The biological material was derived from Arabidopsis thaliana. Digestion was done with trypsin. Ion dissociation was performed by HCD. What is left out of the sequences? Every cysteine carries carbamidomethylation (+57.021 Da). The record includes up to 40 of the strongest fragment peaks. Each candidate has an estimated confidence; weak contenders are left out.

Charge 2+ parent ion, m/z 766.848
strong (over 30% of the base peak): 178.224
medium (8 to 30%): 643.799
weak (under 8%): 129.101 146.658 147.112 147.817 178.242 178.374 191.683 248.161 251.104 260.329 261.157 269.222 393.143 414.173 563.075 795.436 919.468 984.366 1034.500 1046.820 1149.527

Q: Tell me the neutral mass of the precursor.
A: The value is 1531.681 Da, the product of (m/z − 1.00728) and 2.

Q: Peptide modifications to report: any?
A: Yes. What should be reported: oxidation on M1.

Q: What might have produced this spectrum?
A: M[+15.9949]VHDDSPGEISTTK, 99%

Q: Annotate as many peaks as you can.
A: 129.101 y1-H2O, 147.112 y1, 248.161 y2, 643.799 y12²⁺, 919.468 y9, 984.366 b9, 1034.500 y10, 1149.527 y11

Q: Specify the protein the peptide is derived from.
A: Small RNA degrading nuclease 3 (SDN3, Q8RXK2), residues 559 to 572; number of other genes with the same peptide: 1.

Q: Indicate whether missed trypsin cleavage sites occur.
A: Zero missed sites.

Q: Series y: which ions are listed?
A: y1, y2, y9, y10, y11 and y12.

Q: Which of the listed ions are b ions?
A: b9.